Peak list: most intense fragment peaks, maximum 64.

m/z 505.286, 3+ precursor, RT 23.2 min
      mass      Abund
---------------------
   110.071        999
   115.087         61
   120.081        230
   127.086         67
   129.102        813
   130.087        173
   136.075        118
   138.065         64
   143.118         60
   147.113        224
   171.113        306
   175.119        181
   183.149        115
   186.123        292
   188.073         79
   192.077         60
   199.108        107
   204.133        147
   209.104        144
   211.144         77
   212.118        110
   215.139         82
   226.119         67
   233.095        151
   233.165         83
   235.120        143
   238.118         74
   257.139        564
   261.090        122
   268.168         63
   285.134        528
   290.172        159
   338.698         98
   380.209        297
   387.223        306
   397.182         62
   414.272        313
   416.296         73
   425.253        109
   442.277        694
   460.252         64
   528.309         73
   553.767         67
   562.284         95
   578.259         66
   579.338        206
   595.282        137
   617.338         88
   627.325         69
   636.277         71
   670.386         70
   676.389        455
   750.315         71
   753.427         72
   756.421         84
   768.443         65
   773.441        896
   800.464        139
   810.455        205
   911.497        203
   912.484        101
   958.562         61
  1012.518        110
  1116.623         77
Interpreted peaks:
110.071,immonium H
773.441,y(7)
442.277,y(4)
257.139,a(2)
285.134,b(2)
676.389,y(6)
171.113,internal LG
387.223,y(7)^2
380.209,b(3)-H2O
186.123,internal GK
120.081,immonium F
579.338,y(5)
175.119,y(1)
290.172,y(5)^2
235.120,internal PH
183.149,internal PL-CO
425.253,y(4)-NH3
338.698,y(6)^2
756.421,y(7)-NH3
1116.623,y(11)
211.144,internal PL
958.562,y(9)
143.118,internal LG-CO
Peptide call: HFLGTGKPPHPLGR (very strong)
PTMs: none | Molecular formula: C70H108N22O16 | Calculated mass: 1512.8314 Da | Matched intensity: 58% | Cleavages seen: 8 of 13 | Precursor neutral mass: 1512.836 Da | Order not shown by the fragments: H1-F2, G4-T5, G6-K7, P11-G13

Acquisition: Conditions of this sample: run type: standard. Dissociation method: HCD. No biological sample was used; the peptides were synthesised.